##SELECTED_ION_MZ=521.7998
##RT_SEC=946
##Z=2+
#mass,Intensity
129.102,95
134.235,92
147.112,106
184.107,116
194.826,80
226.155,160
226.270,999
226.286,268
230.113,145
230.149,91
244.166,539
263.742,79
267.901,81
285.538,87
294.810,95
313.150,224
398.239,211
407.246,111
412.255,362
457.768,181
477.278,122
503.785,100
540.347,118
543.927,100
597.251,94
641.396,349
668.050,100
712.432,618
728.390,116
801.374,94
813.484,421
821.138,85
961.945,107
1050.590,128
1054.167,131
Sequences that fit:
1. AGTTATKPAPK (almost certain)
Mods: none
Elemental formula: C45H79N13O15
Monoisotopic mass: 1041.5819 Da
Error: +3.1 ppm
Matched intensity: 58%
Backbone bonds with an ion: 9 of 10
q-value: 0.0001
Protein: Chlorophyll a-b binding protein CP29 (Lhcb4, Q93WD2)
Residues: 15-25
Identified fragments: 147.112: y1, 244.166: y2, 412.255: y4, 540.347: y5, 641.396: y6, 712.432: y7, 813.484: y8, 407.246: y8++, 457.768: y9++, 230.113: b3, 728.390: b8, 129.102: y1-H2O, 226.155: y2-H2O, 398.239: y8-H2O++, 477.278: y10-H2O++, 313.150: b4-H2O, 230.149: int TK

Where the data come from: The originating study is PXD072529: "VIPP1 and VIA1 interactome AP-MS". Species listed for the study: Synechocystis sp. PCC 6803 and Chlamydomonas reinhardtii. Experimental condition: extract: co-immunoprecipitation eluate, in-gel trypsin digest. Proteolytic enzyme: trypsin. Fragmentation was carried out by HCD.